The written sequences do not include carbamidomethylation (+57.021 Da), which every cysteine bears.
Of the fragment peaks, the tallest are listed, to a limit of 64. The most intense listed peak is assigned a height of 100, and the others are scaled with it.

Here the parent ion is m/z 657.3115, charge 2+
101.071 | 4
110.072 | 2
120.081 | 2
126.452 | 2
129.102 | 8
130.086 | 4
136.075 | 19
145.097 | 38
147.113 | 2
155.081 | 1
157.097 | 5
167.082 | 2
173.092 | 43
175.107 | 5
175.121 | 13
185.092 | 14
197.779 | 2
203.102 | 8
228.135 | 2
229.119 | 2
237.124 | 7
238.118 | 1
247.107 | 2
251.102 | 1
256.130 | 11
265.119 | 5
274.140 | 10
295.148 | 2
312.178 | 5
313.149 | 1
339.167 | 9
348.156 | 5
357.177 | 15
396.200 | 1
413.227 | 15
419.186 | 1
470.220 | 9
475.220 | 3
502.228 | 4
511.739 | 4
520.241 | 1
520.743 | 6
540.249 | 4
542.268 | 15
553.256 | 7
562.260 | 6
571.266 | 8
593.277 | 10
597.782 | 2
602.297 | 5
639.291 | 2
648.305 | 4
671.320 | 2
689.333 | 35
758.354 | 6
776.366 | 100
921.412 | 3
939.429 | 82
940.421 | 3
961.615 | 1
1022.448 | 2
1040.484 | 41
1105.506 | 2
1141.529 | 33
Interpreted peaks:
H immonium: 110.072
F immonium: 120.081
Y immonium: 136.075
a2: 145.097
b2-H2O: 155.081
b2: 173.092
internal TT-CO: 175.107
y1: 175.121
internal TT-H2O: 185.092
internal TT: 203.102
internal TY-CO: 237.124
internal TY-H2O: 247.107
internal YS: 251.102
b3-H2O: 256.130
internal TY: 265.119
b3: 274.140
y2-NH3: 295.148
y2: 312.178
b4-H2O: 357.177
y3-NH3: 396.200
y3: 413.227
y7++: 470.220
y8-H2O++: 511.739
b5-H2O: 520.241
y8++: 520.743
y4: 542.268
y9-H2O++: 562.260
y9++: 571.266
y10-H2O++: 597.782
p-H2O++: 648.305
y5-H2O: 671.320
y5: 689.333
y6-H2O: 758.354
y6: 776.366
y7-H2O: 921.412
y7: 939.429
y8: 1040.484
y9: 1141.529
Best match: TATTYSFETHR (confidence 99%)
Chemical formula: C57H84N16O20; Calculated mass: 1312.6048 Da; Bonds covered: 9 of 10; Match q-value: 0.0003; From protein: Dipeptidyl-peptidase V (SMACR_04565, A0A8S9A5Q7); Residues: 72-82; Organism: Sordaria macrospora; Termini: one end was not made by the enzyme; Order taken from the database: T1-A2

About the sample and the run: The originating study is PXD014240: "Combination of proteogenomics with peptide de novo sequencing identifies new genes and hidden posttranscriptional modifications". Sample species: Sordaria macrospora. Recorded for this sample: strain: R19027 (wild type); genotype: wild type; genome: PRJNA391581; material: mycelium; time: 7 days; medium: BMM liquid medium; method: trypsin digestion, pH 8. The enzyme used for digestion was trypsin.